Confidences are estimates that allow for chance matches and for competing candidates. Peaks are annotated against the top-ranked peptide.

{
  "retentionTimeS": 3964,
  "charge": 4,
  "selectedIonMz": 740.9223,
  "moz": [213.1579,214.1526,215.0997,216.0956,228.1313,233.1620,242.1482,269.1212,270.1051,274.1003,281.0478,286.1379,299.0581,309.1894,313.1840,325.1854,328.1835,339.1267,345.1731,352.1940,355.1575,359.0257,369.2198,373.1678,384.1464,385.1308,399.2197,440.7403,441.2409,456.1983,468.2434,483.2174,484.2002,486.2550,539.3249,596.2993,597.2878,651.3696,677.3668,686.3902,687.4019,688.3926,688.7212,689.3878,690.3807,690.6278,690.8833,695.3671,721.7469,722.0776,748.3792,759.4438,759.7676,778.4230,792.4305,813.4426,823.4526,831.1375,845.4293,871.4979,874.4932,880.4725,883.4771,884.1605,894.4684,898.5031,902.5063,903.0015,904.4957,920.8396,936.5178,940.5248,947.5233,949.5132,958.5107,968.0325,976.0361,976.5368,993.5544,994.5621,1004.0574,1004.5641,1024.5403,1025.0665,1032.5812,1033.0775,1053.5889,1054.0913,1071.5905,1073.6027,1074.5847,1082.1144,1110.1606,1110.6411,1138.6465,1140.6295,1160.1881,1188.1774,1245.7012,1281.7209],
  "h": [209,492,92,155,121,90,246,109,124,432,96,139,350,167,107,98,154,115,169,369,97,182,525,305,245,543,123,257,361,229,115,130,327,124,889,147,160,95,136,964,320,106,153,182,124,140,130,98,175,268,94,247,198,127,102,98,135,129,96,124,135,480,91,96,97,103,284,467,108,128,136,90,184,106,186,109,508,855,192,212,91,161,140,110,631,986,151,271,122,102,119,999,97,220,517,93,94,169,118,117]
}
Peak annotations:
* 274.10 = int. SAD
* 286.14 = int. ADV
* 313.18 = b3
* 328.18 = int. DVI
* 352.19 = y3-NH3
* 369.22 = y3
* 373.17 = int. SADV
* 399.22 = int. ADVI
* 440.74 = y7(2+)
* 539.32 = y5
* 686.39 = y6
* 688.72 = y17(3+)
* 695.37 = y11-NH3(2+)
* 721.75 = y18(3+)
* 722.08 = y18(3+) M+1
* 759.44 = y19(3+)
* 880.47 = y7
* 902.51 = y15(2+)
* 903.00 = y15(2+) M+1
* 976.04 = y16(2+)
* 976.54 = y8-NH3
* 993.55 = y8
* 994.56 = y8 M+1
* 1032.58 = y17(2+)
* 1033.08 = y17(2+) M+1
* 1073.60 = y18-NH3(2+)
* 1082.11 = y18(2+)
* 1138.65 = y19(2+)
* 1140.63 = b11-NH3
* 1188.18 = y20(2+)
* 1245.70 = y21(2+)
Matches: {"ALQSADVIVLFGARLNWILH(+57.02)FGLPPR": 0.75}

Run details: Digestion enzyme: trypsin. Note that fragmentation was by HCD.